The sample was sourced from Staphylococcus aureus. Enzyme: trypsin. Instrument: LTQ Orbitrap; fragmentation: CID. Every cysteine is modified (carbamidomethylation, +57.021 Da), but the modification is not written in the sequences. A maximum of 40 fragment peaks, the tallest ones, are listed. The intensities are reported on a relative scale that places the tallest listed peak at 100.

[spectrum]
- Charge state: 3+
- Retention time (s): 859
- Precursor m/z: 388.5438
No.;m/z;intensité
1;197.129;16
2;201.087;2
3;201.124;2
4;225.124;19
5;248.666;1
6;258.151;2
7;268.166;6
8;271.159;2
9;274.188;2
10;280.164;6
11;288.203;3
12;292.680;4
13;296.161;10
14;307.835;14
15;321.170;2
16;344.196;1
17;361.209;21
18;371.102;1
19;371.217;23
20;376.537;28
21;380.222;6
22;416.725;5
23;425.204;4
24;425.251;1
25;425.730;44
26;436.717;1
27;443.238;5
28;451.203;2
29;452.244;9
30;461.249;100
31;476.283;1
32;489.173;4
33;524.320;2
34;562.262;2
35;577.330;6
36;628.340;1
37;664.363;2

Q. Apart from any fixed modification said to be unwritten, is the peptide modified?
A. No.

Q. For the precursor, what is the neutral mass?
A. That works out to 1162.610 Da: (m/z − 1.00728) × 3.

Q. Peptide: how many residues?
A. Length: 10 residues.

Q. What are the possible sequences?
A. ELAEHPNVVR (0.99)

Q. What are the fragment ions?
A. 201.087 int(AE), 225.124 b2-H2O, 274.188 y2, 292.680 y5++, 296.161 b3-H2O, 307.835 y8+++, 361.209 y6++, 416.725 y7-H2O++, 425.204 b4-H2O, 425.730 y7++, 436.717 b8-H2O++, 452.244 y8-H2O++, 461.249 y8++, 562.262 b5-H2O